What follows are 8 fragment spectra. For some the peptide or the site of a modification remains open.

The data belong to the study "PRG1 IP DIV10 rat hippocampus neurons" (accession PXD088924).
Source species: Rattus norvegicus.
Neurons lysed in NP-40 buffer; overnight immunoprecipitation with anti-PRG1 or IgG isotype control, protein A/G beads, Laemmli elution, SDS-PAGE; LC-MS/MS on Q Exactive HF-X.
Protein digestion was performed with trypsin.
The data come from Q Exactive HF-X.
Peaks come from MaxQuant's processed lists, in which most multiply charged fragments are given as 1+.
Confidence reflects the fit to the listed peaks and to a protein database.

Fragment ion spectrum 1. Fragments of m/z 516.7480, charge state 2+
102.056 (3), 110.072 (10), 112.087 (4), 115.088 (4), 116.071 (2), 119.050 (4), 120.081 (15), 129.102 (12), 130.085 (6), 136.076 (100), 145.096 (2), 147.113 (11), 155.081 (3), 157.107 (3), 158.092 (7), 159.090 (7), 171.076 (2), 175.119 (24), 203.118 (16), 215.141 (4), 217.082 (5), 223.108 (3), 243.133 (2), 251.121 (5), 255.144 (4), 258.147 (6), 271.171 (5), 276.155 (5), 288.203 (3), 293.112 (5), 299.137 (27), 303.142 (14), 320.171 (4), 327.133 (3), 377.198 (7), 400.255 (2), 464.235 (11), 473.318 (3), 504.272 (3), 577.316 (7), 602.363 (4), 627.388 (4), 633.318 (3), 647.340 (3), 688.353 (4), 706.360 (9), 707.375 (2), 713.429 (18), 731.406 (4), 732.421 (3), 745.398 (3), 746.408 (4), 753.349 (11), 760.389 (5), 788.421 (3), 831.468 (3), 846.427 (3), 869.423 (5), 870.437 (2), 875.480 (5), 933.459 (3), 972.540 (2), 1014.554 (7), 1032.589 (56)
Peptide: YYEISTEK
Conf.: 0.99
Calculated monoisotopic mass: 1031.4811 Da
Explained intensity: 41%
Protein's organism: Rattus norvegicus
What each peak is:
ion	m/z
y1	147.113
y2	276.155
y3	377.198
y4	464.235
y5	577.316
y6	706.360
y7	869.423
b2	327.133
y1-H2O	129.102
y1-NH3	130.085
y2-H2O	258.147
y6-H2O	688.353
a2	299.137
immonium E	102.056
immonium Y	136.076

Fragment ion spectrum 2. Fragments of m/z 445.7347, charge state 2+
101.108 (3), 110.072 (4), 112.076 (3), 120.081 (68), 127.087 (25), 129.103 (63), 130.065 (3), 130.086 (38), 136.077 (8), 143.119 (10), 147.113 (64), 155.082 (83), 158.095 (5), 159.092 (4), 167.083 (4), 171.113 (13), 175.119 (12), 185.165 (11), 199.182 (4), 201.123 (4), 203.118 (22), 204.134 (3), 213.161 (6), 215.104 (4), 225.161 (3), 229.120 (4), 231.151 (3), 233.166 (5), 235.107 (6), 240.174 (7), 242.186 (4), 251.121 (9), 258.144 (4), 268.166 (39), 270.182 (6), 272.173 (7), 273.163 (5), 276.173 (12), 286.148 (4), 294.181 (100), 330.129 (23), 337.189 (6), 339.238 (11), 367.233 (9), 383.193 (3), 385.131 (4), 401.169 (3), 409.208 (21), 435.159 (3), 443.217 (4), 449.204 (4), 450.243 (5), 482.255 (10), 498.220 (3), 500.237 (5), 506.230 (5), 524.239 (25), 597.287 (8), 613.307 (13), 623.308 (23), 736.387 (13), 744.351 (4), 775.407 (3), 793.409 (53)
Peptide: PGLVDDFK
Conf.: 0.99
Calculated monoisotopic mass: 889.4545 Da
Explained intensity: 81%
What each peak is:
ion	m/z
y1	147.113
y2	294.181
y3	409.208
y4	524.239
y5	623.308
y6	736.387
y7	793.409
b2	155.082
b3	268.166
b4	367.233
b5	482.255
b6	597.287
b7	744.351
y1-H2O	129.103
y1-NH3	130.086
y2-H2O	276.173
y4-H2O	506.230
y7-H2O	775.407
a2	127.087
a3	240.174
a4	339.238
internal GL-CO	143.119
internal GL	171.113
internal LV-CO	185.165
internal LV	213.161
internal VD	215.104
internal GLV	270.182
internal VDD	330.129
internal LVDD	443.217
immonium K	101.108
immonium F	120.081

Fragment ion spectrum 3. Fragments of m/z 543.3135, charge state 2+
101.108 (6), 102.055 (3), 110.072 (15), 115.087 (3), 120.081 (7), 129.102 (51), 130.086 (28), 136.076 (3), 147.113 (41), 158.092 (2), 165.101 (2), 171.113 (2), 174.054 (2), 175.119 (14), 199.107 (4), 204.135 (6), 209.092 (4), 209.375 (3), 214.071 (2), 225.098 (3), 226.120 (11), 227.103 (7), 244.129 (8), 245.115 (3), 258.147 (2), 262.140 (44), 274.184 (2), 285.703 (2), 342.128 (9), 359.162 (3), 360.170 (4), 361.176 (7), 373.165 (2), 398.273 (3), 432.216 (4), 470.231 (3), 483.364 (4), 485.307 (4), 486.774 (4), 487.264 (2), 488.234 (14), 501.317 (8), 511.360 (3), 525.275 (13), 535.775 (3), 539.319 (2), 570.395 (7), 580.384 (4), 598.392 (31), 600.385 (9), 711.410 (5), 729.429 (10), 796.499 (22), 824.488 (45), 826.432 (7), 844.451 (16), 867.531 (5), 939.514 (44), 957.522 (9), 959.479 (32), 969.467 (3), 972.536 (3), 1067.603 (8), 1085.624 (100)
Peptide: LGGK[Trimethyl]LSPEDK
Conf.: 0.85
Calculated monoisotopic mass: 1084.6128 Da
Explained intensity: 62%
Protein's organism: Rattus norvegicus
What each peak is:
ion	m/z
y1	147.113
y2	262.140
y4	488.234
y9	972.536
y9(2+)	486.774
b2	171.113
b4	398.273
b5	511.360
b6	598.392
b8	824.488
b9	939.514
y1-H2O	129.102
y1-NH3	130.086
y2-H2O	244.129
y2-NH3	245.115
b6-H2O	580.384
a5	483.364
a6	570.395
precursor	1085.624
internal PED	342.128
immonium K	101.108
immonium E	102.055

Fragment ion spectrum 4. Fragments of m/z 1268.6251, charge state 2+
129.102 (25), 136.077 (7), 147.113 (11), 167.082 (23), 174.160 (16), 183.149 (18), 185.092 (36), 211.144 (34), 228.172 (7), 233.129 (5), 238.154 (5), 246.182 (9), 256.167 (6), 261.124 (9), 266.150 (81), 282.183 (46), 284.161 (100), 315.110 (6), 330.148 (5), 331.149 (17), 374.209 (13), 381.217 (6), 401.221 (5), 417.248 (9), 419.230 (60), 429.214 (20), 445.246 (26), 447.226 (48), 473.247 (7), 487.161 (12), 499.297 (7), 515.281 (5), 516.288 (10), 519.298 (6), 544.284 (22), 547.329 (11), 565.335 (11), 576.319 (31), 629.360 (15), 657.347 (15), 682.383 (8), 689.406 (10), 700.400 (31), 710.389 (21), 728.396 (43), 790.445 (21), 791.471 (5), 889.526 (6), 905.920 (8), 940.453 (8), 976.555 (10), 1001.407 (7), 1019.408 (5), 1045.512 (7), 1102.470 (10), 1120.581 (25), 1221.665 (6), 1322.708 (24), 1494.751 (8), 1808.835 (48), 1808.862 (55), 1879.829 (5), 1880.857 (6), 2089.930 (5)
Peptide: PSVYPLAPGC[Carbamidomethyl]GDTTGSSVTLGC[Carbamidomethyl]LVK
Conf.: 0.99
Calculated monoisotopic mass: 2535.2349 Da
Explained intensity: 76%
What each peak is:
ion	m/z
y1	147.113
y2	246.182
y4	519.298
y5	576.319
y6	689.406
y7	790.445
y8	889.526
y9	976.555
y12	1221.665
y13	1322.708
y15	1494.751
y18	1808.862
y19(2+)	940.453
y21(2+)	1045.512
b2	185.092
b3	284.161
b4	447.226
b5	544.284
b7	728.396
y1-H2O	129.102
y2-H2O	228.172
b2-H2O	167.082
b3-H2O	266.150
b4-H2O	429.214
b7-H2O	710.389
a3	256.167
a4	419.230
a7	700.400
internal PL-CO	183.149
internal PL	211.144
internal YP-CO	233.129
internal YP	261.124
internal PLA	282.183
internal YPL	374.209
internal YPLA	445.246
internal PGC[Carbamidomethyl]GD	487.161
immonium Y	136.077

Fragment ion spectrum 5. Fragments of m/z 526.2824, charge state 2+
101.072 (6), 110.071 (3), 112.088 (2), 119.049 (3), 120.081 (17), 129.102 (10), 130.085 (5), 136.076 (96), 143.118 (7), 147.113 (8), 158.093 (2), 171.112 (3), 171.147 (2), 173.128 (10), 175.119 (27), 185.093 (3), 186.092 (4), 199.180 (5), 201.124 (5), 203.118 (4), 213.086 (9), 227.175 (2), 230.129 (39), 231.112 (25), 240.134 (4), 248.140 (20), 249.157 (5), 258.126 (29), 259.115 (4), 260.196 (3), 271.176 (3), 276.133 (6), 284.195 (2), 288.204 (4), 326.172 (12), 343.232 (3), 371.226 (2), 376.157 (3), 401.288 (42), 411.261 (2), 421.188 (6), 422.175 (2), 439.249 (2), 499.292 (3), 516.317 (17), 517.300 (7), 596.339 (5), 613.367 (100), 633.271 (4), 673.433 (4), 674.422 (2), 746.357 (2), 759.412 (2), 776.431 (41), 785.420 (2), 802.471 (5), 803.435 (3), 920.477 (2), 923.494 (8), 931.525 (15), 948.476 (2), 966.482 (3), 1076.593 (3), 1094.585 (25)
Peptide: QFYPN[Deamidated]LIR
Conf.: 0.99
Calculated monoisotopic mass: 1050.5498 Da
Explained intensity: 67%
Protein's organism: Rattus norvegicus
What each peak is:
ion	m/z
y1	175.119
y2	288.204
y3	401.288
y4	516.317
y5	613.367
y6	776.431
y7	923.494
b2	276.133
y1-NH3	158.093
y2-NH3	271.176
y4-NH3	499.292
y5-NH3	596.339
y6-NH3	759.412
b2-H2O	258.126
b3-H2O	421.188
b3-NH3	422.175
b5-H2O	633.271
b6-H2O	746.357
a1	101.072
a2	248.140
internal PN[Deamidated]-CO	185.093
internal LI-CO	199.180
internal PN[Deamidated]	213.086
internal LI	227.175
internal PN[Deamidated]L	326.172
immonium R-NH3	112.088
immonium F	120.081
immonium Y	136.076

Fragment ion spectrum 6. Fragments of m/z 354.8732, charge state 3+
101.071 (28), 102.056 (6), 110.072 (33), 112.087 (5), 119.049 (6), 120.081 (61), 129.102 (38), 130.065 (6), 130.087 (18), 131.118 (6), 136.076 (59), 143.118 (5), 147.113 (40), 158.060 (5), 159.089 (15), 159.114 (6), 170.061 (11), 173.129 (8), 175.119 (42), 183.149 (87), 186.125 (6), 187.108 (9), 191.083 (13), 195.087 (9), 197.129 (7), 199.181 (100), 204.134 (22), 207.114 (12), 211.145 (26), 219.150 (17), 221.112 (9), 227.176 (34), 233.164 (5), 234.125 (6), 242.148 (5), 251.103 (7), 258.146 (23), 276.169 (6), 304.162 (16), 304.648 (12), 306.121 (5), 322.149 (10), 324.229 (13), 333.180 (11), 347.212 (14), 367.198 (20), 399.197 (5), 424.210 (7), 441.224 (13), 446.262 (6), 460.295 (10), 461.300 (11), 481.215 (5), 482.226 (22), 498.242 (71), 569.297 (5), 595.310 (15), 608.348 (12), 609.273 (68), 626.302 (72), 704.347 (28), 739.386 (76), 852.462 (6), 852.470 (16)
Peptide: PILLQGHER
Conf.: 0.99
Calculated monoisotopic mass: 1061.5982 Da
Explained intensity: 55%
What each peak is:
ion	m/z
y1	175.119
y2	304.162
y3	441.224
y3(2+)	221.112
y4	498.242
y5	626.302
y6	739.386
y7	852.470
b2	211.145
b3	324.229
y4-NH3	481.215
y5-NH3	609.273
y5-H2O(2+)	304.648
a2	183.149
internal GH	195.087
internal IL-CO	199.181
internal IL	227.176
immonium Q	101.071
immonium E	102.056
immonium H	110.072
immonium R-NH3	112.087

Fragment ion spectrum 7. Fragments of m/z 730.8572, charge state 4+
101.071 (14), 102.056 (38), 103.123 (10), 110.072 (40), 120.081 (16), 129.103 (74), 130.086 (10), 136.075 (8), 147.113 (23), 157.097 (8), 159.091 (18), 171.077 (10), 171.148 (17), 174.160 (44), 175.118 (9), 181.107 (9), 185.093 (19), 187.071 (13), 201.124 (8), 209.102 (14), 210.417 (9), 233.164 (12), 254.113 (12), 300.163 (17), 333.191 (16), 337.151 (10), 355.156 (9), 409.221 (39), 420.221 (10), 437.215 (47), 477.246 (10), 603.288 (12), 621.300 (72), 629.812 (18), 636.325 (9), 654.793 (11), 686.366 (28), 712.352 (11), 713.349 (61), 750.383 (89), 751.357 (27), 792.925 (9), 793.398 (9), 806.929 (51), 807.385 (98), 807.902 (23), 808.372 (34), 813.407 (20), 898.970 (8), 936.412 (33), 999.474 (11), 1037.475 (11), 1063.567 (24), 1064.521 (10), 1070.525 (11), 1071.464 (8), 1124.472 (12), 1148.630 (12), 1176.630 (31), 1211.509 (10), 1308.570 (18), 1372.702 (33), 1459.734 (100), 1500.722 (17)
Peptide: VEAHPENN[Deamidated]RPIIQIPSSTEGEGSGSWK
Conf.: 0.50
Alternatives: VEAHPEN[Deamidated]NRPIIQIPSSTEGEGSGSWK [0.45]
Localization is not certain.
Protein's organism: Rattus norvegicus
What each peak is under the best match:
ion	m/z
y1	147.113
y2	333.191
y3	420.221
y4	477.246
y6	621.300
y9	936.412
y11	1124.472
y12	1211.509
y13	1308.570
y13(2+)	654.793
b4	437.215
b11(2+)	629.812
b12(2+)	686.366
b13(2+)	750.383
b14(2+)	806.929
b16(2+)	898.970
y1-H2O	129.103
y1-NH3	130.086
y6-H2O	603.288
a2	201.124
a4	409.221
immonium Q	101.071
immonium E	102.056
immonium H	110.072
immonium W	159.091

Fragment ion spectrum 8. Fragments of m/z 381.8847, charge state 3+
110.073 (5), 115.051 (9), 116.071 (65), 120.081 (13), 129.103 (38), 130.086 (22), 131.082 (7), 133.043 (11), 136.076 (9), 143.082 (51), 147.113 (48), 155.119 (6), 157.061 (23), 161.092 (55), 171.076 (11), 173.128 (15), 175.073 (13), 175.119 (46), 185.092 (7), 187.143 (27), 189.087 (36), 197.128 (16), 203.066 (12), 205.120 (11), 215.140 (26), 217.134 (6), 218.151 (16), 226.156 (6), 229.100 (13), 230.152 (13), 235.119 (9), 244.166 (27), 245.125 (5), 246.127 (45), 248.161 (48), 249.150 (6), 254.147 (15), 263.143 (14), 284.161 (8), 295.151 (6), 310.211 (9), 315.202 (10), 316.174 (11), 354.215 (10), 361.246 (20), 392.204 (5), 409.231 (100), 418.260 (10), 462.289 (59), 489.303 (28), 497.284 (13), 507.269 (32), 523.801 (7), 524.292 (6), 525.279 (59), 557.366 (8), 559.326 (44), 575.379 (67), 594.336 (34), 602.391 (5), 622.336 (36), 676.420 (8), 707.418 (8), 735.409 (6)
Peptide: PSRPSPLPHR
Conf.: 0.98
Calculated monoisotopic mass: 1142.6309 Da
Explained intensity: 28%
Protein's organism: Rattus norvegicus
What each peak is:
ion	m/z
y1	175.119
y3	409.231
y3(2+)	205.120
y9(2+)	523.801
b2	185.092
b5	525.279
b5(2+)	263.143
b6	622.336
b7	735.409
y2-NH3	295.151
y3-NH3	392.204
b5-H2O	507.269
a5	497.284
a6	594.336
a7	707.418
immonium H	110.073